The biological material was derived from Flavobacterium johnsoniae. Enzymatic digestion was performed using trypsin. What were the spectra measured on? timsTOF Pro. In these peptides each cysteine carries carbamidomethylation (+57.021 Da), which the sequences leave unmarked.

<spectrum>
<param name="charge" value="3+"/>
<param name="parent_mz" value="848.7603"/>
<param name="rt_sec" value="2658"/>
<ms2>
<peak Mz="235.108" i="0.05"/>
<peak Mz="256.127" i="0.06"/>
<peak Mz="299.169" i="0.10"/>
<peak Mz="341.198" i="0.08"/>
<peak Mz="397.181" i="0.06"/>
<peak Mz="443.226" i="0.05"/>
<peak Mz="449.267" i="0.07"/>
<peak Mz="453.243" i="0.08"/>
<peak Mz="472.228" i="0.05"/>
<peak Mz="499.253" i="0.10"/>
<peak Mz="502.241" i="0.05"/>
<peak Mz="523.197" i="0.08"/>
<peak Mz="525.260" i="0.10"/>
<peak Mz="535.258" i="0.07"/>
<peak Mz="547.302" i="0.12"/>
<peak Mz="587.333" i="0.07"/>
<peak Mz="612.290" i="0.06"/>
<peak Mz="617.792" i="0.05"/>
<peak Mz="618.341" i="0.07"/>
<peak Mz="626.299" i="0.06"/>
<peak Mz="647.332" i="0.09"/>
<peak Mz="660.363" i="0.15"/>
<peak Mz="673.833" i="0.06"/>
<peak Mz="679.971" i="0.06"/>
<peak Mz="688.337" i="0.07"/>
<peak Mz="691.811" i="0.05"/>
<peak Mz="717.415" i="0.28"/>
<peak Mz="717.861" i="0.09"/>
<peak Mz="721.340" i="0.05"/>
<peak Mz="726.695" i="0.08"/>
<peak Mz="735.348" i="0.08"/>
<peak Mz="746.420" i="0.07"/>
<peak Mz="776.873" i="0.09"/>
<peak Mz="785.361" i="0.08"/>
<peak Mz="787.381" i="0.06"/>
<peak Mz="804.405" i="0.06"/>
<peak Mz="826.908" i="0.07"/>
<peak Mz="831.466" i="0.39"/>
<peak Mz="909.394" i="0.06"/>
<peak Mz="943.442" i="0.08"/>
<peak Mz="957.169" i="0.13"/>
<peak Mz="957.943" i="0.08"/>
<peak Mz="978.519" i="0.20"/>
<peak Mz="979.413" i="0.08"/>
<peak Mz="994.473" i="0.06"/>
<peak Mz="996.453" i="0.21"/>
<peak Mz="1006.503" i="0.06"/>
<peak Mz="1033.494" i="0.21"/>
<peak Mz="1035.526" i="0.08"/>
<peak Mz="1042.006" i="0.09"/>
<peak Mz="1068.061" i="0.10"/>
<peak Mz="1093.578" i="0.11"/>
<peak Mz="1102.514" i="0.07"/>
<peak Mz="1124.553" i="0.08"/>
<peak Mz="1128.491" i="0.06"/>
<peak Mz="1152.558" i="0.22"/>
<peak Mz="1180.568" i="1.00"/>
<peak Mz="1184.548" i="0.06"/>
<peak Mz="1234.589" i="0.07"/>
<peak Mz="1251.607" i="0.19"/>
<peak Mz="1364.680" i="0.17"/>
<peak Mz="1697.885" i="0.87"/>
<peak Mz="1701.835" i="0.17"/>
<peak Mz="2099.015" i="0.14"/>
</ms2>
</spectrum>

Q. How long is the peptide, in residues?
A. It has 23 residues.

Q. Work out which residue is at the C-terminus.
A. K, lysine.

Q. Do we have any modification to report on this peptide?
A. Negative.

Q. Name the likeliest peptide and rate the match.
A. AINFSNKEEFLASDFNGITVAEK
Probability correct: 0.99

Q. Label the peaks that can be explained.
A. 547.302 (y5); 717.415 (y7); 831.466 (y8); 978.519 (y9); 1251.607 (y12); 1006.503 (y18++); 787.381 (y21+++); 299.169 (b3); 1033.494 (b9); 1180.568 (b10); 647.332 (b11++); 1364.680 (b12); 2099.015 (b19); 1234.589 (y12-NH3); 617.792 (y12-NH3++); 673.833 (b12-H2O++); 717.861 (b13-NH3++); 235.108 (int. FS)